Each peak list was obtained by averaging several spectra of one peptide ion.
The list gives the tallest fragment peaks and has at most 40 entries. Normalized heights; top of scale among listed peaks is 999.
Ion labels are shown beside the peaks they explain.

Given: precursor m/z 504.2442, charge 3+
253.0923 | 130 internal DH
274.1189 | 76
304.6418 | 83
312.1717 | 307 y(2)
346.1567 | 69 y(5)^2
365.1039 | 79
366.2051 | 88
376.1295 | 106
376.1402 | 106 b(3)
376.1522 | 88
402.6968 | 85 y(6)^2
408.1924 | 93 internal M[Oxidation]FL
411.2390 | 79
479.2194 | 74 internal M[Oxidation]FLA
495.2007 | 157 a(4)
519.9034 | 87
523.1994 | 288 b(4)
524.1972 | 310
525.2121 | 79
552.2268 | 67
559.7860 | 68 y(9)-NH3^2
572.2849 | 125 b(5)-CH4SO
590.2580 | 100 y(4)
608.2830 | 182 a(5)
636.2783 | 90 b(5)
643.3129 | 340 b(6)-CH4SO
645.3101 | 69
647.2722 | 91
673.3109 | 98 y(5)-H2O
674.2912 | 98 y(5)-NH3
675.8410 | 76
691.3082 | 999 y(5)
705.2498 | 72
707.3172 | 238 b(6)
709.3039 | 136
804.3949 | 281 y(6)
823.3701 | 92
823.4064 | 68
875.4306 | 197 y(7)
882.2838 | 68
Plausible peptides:
* PMM[Oxidation]FLALTYDHR 55%
* PM[Oxidation]MFLALTYDHR 40%
Positional isomers that this scan does not fully resolve.

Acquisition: Species of origin: Zea mays. Fragmentation type: CID.